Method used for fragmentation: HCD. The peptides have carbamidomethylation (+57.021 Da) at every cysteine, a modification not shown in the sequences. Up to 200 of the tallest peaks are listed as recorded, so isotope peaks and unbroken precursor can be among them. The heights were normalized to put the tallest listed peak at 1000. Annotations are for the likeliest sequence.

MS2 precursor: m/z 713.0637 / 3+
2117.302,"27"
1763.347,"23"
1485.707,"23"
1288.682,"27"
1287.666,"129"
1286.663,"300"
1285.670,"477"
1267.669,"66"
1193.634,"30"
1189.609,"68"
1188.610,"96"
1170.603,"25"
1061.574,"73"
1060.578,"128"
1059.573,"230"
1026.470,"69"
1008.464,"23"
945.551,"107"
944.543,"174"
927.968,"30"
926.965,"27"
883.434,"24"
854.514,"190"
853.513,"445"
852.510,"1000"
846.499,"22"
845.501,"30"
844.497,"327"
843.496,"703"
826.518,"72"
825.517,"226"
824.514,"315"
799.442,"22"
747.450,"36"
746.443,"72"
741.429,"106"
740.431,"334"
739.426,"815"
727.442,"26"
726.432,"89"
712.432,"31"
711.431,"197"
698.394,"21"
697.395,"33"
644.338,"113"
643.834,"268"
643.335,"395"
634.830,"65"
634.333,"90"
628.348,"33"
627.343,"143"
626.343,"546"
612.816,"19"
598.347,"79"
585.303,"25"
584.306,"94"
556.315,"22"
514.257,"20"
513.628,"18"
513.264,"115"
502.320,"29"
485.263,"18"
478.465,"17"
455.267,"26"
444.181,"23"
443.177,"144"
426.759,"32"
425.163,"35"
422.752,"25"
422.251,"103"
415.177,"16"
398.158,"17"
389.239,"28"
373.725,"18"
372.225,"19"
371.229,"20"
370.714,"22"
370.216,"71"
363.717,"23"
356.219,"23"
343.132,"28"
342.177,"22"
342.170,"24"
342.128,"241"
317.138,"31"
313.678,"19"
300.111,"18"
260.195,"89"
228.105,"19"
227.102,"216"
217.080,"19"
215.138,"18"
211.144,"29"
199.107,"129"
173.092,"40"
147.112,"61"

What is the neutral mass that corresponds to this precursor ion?
2136.169 Da, from (m/z − 1.00728) × 3.

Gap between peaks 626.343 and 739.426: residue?
The two peaks differ by 113.083; this matches leucine or isoleucine (L/I), residue mass 113.084.

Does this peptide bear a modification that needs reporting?
None to report.

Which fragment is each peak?
y1 +K	147.112
y2 +L	260.195
y3 +E	389.239
y4 +L	502.320
y6 +PF	746.443
y6 2+	373.725
y7 +P	843.496
y7 2+	422.251
y8 +T	944.543
y9 +D	1059.573
y10 +E	1188.610
y11 +P	1285.670
y11 2+	643.335
b2 +CR	317.138
b4 +PV	513.264
b5 +I	626.343
b5 2+	313.678
b6 +L	739.426
b6 2+	370.216
b7 +L	852.510
b7 2+	426.759
b10 +PED	1193.634
y3-H2O	371.229
y10-H2O	1170.603
y11-H2O 2+	634.333
b2-NH3	300.111
a4	485.263
a5	598.347
a6	711.431
a7	824.514
int. TP	199.107
int. LP	211.144
int. DT	217.080
int. PE	227.102
int. PED	342.128
int. LEL	356.219
int. PEDT	443.177
int. PPFL	455.267
int. PPFLE	584.306
int. PPFLEL	697.395
int. PE M+1	228.105
int. PED M+1	343.132
b6 2+ M+1	370.714
y7 2+ M+1	422.752
int. PEDT M+1	444.181
b5 M+1	627.343
b5 M+2	628.348
y11-H2O 2+ M+1	634.830
y11 2+ M+1	643.834
y11 2+ M+2	644.338
int. PPFLEL M+1	698.394
a6 M+1	712.432
b6 M+1	740.431
b6 M+2	741.429
y6 M+1	747.450
a7 M+1	825.517
a7 M+2	826.518
y7 M+1	844.497
y7 M+2	845.501
y7 M+3	846.499
b7 M+1	853.513
b7 M+2	854.514
y8 M+1	945.551
y9 M+1	1060.578
y9 M+2	1061.574
y10 M+1	1189.609
y11 M+1	1286.663
y11 M+2	1287.666

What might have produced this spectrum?
* CRPVILLPEDTPPFLELK: 99%

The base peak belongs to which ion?
The signal at m/z 852.510 is annotated b7: the first 7 residues (CRPVILL), charge 1+.

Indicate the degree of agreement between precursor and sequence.
Referenced to the computed m/z of 713.0624, the error is +1.9 ppm.

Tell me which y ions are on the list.
y1, y2, y3, y4, y6, y7, y8, y9, y10 and y11.

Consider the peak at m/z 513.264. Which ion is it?
The signal at m/z 513.264 is annotated b4: the first 4 residues (CRPV), charge 1+.